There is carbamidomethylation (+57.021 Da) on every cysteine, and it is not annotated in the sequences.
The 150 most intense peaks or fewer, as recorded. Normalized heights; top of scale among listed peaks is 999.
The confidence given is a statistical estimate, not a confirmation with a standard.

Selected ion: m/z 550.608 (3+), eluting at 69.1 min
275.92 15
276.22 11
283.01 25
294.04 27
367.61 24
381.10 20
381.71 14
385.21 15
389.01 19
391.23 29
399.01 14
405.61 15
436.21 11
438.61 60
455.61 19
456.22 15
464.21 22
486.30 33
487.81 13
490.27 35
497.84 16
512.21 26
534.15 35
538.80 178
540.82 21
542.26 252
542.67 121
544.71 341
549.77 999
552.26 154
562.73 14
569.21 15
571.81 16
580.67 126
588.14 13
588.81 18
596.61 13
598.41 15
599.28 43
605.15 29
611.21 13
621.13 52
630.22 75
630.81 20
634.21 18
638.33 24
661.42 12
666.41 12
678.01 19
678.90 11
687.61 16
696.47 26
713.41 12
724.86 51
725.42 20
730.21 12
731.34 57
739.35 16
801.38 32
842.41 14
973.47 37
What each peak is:
276.22 → y(2) +TR
391.23 → y(3) +D
731.34 → y(13)++
630.22 → b(12)++
599.28 → a(6)
580.67 → y(10)++ or b(11)++
544.71 → prec-H2O+++
Likeliest peptide: STTEAHGIDFTVDTR
Posterior probability: 95%
Not ruled out: none in contention
Molecular formula: C69H108N20O27 | Calculated mass: 1648.7693 Da | Intensity explained: 20% | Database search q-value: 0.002 | Protein: Cytoplasmic protein (dsmv_1995, S7TWT9) | Residues: 2-16 | Protein's organism: Desulfococcus multivorans | Neutral mass: 1648.802 Da | Order not shown by the fragments: S1-T2, T3-V12, T14-R15

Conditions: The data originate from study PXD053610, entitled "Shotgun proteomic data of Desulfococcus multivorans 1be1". Sample origin: Desulfococcus multivorans DSM 2059. The sample: strain: 1be1 (DSM 2059); material: cells; extract: whole-cell lysate, tryptic digest (soluble proteins, shotgun). Enzyme: trypsin. Tandem mass spectra were obtained on Bruker Daltonics amaZon series. Fragments were measured at unit resolution, so match them within 0.5 m/z.